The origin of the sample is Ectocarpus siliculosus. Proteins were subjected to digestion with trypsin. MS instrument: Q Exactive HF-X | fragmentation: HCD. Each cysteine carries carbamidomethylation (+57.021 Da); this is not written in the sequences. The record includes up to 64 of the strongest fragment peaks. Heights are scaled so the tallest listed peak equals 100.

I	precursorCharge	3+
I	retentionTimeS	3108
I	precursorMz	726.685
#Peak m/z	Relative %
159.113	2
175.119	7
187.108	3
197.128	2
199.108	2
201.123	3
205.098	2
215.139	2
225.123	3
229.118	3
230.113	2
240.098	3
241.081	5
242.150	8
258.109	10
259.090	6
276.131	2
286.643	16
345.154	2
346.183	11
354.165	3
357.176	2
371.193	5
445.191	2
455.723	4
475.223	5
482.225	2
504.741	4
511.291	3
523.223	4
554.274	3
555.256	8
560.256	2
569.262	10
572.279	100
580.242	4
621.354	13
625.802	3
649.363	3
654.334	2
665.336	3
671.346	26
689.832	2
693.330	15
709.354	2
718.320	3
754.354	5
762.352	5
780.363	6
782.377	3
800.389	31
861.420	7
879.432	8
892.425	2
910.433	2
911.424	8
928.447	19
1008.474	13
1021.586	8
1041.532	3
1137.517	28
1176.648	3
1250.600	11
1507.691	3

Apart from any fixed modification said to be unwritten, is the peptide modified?
No, none.

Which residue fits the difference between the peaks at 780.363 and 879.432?
The separation is 99.069, consistent with valine (V) at residue mass 99.068.

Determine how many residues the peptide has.
Length: 20 residues.

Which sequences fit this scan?
1) AAENHGISVEELQEVPEGNR (confidence 99%)

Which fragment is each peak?
159.11: SV-CO internal, 175.12: y1, 187.11: SV internal, 197.13: VP internal, 201.12: IS internal, 229.12: VE internal, 230.11: QE-CO internal, 240.10: QE-H2O internal, 241.08: EE-H2O internal, 242.15: LQ internal, 258.11: QE internal, 259.09: EE internal, 286.64: y5++, 346.18: y3, 357.18: QEV internal, 371.19: ELQ internal, 445.19: SVEE internal, 455.72: y8-H2O++, 475.22: y4, 504.74: b10++, 523.22: b5, 555.26: y5-NH3, 560.26: b11-H2O++, 569.26: b11++, 572.28: y5, 580.24: b6, 625.80: b12++, 665.34: a7, 671.35: y6, 689.83: b13++, 693.33: b7, 754.35: b14++, 762.35: b8-H2O, 780.36: b8, 782.38: y7-H2O, 800.39: y7, 861.42: b9-H2O, 879.43: b9, 910.43: y8-H2O, 911.42: y8-NH3, 928.45: y8, 1008.47: b10, 1041.53: y9, 1137.52: b11, 1250.60: b12, 1507.69: b14